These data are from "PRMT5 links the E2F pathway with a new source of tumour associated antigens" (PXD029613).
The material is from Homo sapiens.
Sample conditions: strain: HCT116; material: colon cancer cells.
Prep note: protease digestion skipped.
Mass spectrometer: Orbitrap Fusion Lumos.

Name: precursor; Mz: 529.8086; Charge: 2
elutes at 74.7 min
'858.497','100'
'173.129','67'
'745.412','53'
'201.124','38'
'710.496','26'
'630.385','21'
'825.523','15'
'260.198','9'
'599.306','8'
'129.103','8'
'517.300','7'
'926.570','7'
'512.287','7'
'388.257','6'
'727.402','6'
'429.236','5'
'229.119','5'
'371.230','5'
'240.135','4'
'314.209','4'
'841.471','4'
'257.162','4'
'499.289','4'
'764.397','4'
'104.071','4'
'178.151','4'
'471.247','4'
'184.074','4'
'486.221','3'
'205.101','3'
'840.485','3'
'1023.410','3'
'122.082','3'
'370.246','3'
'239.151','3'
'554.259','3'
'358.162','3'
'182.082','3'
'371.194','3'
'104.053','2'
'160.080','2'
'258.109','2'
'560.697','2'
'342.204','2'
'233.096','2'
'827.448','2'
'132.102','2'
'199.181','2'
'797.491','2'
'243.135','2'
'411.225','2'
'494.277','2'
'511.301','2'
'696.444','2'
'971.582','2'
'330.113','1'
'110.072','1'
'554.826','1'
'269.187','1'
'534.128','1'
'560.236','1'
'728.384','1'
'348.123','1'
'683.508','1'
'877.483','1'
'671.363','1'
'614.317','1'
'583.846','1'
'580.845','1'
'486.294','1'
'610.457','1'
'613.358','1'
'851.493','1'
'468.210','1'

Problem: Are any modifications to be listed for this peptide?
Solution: No, none to report.

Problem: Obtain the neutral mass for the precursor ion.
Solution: The m/z less the proton mass (1.00728), all multiplied by 2, is 1057.603 Da.

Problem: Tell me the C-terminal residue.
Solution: The residue is leucine or isoleucine (L/I).

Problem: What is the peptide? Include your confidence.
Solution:
  SLLDLEQKL	99%

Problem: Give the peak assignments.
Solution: 858.497 (y7), 173.129 (a2), 745.412 (y6), 201.124 (b2), 630.385 (y5), 260.198 (y2), 517.300 (y4), 388.257 (y3), 727.402 (y6-H2O), 429.236 (b4), 229.119 (LD internal), 371.230 (y3-NH3), 314.209 (b3), 841.471 (y7-NH3), 257.162 (QK internal), 499.289 (y4-H2O), 471.247 (LDLE internal), 486.221 (DLEQ internal), 840.485 (y7-H2O), 370.246 (y3-H2O), 358.162 (DLE internal), 371.194 (LEQ internal), 258.109 (EQ internal), 342.204 (LLD internal), 132.102 (y1), 243.135 (LE internal), 411.225 (b4-H2O), 971.582 (y8), 728.384 (y6-NH3), 671.363 (b6), 486.294 (y8 2+), 613.358 (y5-NH3)

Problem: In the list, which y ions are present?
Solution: y1, y2, y3, y4, y5, y6, y7 and y8.